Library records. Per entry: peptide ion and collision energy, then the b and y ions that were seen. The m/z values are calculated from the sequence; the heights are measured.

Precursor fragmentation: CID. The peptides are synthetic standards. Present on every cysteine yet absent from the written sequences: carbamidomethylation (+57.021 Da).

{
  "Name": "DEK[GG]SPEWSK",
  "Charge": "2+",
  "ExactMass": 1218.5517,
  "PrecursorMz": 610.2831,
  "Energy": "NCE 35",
  "moz": [234.145,245.077,275.137,420.224,487.215,488.248,549.267,552.770,574.247,646.320,671.299,733.352,800.342,975.489,986.421,1073.453],
  "RelativeIntensity": [9.0,3.0,1.0,17.0,61.0,100.0,5.0,58.0,27.0,64.0,1.0,96.0,6.0,12.0,11.0,7.0],
  "ion": ["y2","b2","y4++","y3","b3","y7++","y4","y8++","b4","y5","b5","y6","b6","y7","b7","b8"]
}

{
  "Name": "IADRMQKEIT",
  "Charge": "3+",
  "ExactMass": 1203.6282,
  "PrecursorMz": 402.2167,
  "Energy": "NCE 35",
  "moz": [185.128,362.192,453.247,486.750,510.761,543.292,546.279],
  "RelativeIntensity": [5.0,2.0,3.0,6.0,63.0,14.0,100.0],
  "ion": ["b2","y3","y7++","b8++","y8++","b9++","y9++"]
}

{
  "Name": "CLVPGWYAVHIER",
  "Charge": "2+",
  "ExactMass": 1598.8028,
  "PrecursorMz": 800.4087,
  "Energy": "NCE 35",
  "moz": [274.122,304.162,373.190,417.246,444.240,470.243,537.280,554.305,565.791,592.289,614.317,653.373,663.851,713.344,720.393,724.410,876.407,887.473,947.444,1046.513,1073.553,1130.574,1183.572,1227.627,1296.656,1326.695,1425.698],
  "RelativeIntensity": [10.0,2.0,25.0,3.0,1.0,2.0,4.0,11.0,2.0,2.0,50.0,8.0,18.0,6.0,5.0,8.0,3.0,11.0,3.0,4.0,2.0,4.0,2.0,100.0,3.0,4.0,4.0],
  "ion": ["b2","y2","b3","y3","y7++","b4","y8++","y4","y9++","b10++","y10++","y5","y11++","b6","y12++","y6","b7","y7","b8","b9","y8","y9","b10","y10","b11","y11","b12"]
}

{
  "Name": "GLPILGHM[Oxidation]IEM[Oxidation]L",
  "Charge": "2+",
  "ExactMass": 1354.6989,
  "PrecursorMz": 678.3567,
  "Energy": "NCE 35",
  "moz": [279.137,381.250,408.180,494.334,521.264,539.292,544.778,551.355,593.304,612.809,649.846,668.299,688.414,805.358,835.449,862.380,948.534,975.464,1077.576,1185.601],
  "RelativeIntensity": [8.0,2.0,5.0,6.0,1.0,3.0,2.0,1.0,42.0,100.0,2.0,1.0,1.0,1.0,2.0,12.0,18.0,5.0,23.0,1.0],
  "ion": ["y2","b4","y3","b5","y4","b10++","y9++","b6","y10++","b11++","y11++","y5","b7","y6","b8","y7","b9","y8","b10","y10"]
}

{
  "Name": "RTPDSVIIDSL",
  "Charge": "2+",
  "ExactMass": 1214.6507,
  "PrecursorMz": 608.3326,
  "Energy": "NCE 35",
  "moz": [219.134,258.156,328.672,334.161,355.209,385.214,441.756,447.245,470.236,499.269,542.785,557.268,560.329,656.336,659.397,746.429,769.420,882.504,958.509,997.531,1084.563],
  "RelativeIntensity": [14.0,3.0,2.0,20.0,1.0,14.0,27.0,24.0,9.0,25.0,92.0,16.0,42.0,49.0,5.0,4.0,100.0,93.0,6.0,37.0,7.0],
  "ion": ["y2","b2","b6++","y3","b3","b7++","b8++","y4","b4","b9++","b10++","b5","y5","b6","y6","y7","b7","b8","y9","b9","b10"]
}

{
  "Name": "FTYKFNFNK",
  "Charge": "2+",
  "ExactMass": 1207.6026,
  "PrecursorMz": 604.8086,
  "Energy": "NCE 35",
  "moz": [249.123,261.156,270.644,335.171,399.219,401.200,408.224,412.187,474.734,480.751,522.267,531.756,540.282,669.336,687.350,797.430,801.393,948.461,960.494,1061.542,1062.504],
  "RelativeIntensity": [29.0,24.0,2.0,2.0,4.0,1.0,33.0,3.0,6.0,100.0,6.0,21.0,6.0,6.0,3.0,49.0,29.0,36.0,89.0,6.0,33.0],
  "ion": ["b2","y2","b4++","y5++","y6++","b6++","y3","b3","b7++","y7++","y4","b8++","b4","y5","b5","y6","b6","b7","y7","y8","b8"]
}

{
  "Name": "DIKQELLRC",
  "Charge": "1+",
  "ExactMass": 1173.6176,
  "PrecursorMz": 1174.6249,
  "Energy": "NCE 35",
  "moz": [448.234,485.272,561.318,614.314,690.360,727.398,818.419,840.483,946.514,996.584,1059.598],
  "RelativeIntensity": [1.0,1.0,9.0,1.0,3.0,2.0,3.0,4.0,5.0,33.0,100.0],
  "ion": ["y3","b4","y4","b5","y5","b6","y6","b7","y7","b8","y8"]
}